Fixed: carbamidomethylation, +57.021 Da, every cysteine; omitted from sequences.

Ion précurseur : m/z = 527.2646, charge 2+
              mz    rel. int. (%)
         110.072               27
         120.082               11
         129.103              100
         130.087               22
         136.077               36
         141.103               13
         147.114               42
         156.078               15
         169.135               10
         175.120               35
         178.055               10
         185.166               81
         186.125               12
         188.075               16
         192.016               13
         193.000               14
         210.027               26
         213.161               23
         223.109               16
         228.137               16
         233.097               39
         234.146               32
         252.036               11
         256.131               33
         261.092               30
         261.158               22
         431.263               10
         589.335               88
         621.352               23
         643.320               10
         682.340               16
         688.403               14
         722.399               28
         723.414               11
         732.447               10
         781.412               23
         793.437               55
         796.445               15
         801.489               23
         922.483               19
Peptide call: MEATGFNKR
Match probability: 0.99
Formula: C44H72N14O14S; Theoretical neutral mass: 1052.5073 Da; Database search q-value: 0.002; Protein match: Angiotensin-converting enzyme (B9X255); Protein's organism: Bombyx mori; Observed mass: 1052.515 Da; Termini: one end was not made by the enzyme; Order not fixed by the main ion series: G5-K8
Peak labels:
y1	175.12
y5	621.35
y6	722.40
y7	793.44
y8	922.48
b2	261.09
a2	233.10
immonium F	120.08

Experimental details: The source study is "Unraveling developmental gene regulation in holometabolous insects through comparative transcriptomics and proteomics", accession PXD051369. Source organism: Bombyx mori. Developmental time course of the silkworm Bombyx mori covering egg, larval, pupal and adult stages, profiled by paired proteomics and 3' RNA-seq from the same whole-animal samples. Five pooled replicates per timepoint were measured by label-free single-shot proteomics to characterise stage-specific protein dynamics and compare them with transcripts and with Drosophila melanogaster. Sample details: material: whole animal; time: egg, freshly laid (white); stage: egg. The proteins were cleaved with trypsin. Instrument used: Orbitrap Exploris 480. Fragmentation used: HCD.